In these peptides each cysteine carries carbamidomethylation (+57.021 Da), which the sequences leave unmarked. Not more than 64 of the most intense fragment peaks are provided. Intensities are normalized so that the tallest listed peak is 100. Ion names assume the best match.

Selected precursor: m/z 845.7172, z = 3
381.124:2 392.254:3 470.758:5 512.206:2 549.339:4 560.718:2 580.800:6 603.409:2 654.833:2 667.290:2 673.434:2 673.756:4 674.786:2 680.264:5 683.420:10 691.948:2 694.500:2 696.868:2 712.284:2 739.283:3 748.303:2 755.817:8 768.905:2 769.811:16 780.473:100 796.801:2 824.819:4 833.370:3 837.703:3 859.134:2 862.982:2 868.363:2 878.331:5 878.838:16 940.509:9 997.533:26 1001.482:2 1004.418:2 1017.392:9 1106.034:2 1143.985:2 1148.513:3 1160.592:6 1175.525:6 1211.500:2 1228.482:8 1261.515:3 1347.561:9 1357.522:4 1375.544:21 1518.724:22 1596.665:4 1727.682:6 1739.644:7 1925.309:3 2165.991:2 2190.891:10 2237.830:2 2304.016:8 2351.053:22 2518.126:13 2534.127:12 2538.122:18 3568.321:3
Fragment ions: 683.420 [y6], 780.473 [y7 +P], 940.509 [y8 +C], 470.758 [y8^2+], 997.533 [y9 +G], 1160.592 [y10 +Y], 580.800 [y10^2+], 1518.724 [y13 +PNF], 1175.525 [y20^2+], 1017.392 [b9], 1228.482 [b11 +PN], 1375.544 [b12 +F], 769.811 [b13^2+ +Y], 878.331 [b15^2+ +GC], 2190.891 [b19], 2304.016 [b20 +I], 1357.522 [b12-18], 1143.985 [b20-17^2+], 1347.561 [a12], 381.124 [internal YGC], 549.339 [internal PPQII], 739.283 [internal PNFYGC]
Interpretation: NAGEANHYCPNFYGCPPQIIGR (prob. 90%)
Modifications: only the fixed ones | Calculated monoisotopic mass: 2534.1219 Da | Precursor mass error: +3.1 ppm | Backbone bonds with an ion: 10 of 21 | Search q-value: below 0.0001 | Protein match: DNA ligase (ligA, A5FE87) | Protein positions: 413-434 | Species: Flavobacterium johnsoniae | Measured neutral mass: 2534.130 Da

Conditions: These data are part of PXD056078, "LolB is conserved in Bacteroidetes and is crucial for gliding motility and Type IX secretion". The analysed material came from Flavobacterium johnsoniae. The peptides come from proteins digested with trypsin. MS used: timsTOF Pro.